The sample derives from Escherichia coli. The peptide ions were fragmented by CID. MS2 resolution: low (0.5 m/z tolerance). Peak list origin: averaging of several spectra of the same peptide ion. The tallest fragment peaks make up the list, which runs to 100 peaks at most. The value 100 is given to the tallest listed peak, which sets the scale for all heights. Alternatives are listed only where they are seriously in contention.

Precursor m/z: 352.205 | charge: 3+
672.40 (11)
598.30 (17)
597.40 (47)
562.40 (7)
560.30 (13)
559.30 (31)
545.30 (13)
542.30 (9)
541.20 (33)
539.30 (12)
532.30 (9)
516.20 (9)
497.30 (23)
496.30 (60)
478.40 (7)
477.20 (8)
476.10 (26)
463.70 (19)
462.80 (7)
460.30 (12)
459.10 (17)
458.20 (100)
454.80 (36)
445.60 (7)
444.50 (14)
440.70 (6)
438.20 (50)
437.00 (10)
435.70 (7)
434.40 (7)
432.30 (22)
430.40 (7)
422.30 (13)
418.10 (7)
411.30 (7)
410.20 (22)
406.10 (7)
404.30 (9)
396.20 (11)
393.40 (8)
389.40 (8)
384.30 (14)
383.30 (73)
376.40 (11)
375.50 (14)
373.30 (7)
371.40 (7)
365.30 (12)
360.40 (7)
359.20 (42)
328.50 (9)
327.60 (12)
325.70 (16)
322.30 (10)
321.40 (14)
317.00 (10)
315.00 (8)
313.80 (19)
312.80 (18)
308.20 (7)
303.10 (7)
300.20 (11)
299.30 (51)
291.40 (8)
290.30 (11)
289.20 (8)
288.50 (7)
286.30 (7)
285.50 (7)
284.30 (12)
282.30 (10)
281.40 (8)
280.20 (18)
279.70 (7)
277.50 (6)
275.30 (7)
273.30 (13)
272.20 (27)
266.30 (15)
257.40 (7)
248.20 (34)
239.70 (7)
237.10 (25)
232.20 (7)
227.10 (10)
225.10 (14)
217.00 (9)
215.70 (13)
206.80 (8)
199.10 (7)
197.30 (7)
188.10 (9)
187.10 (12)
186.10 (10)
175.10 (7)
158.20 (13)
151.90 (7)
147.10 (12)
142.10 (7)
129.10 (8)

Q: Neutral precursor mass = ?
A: 1053.593 Da, from (m/z − 1.00728) × 3.

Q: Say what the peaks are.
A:
ion	m/z
y1	147.10
b2	272.20
b5++	280.20
y5++	299.30
b3	359.20
b3 isotope	360.40
y3-H2O	365.30
y3	383.30
y3 isotope	384.30
b8++	454.80
b4	458.20
b4 isotope	459.10
y4	496.30
y4 isotope	497.30
b5	559.30
b5 isotope	560.30
y5	597.40
y5 isotope	598.30
b6	672.40

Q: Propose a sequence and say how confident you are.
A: RDSVTLVHK - 0.99

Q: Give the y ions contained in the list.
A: y1, y3, y4 and y5.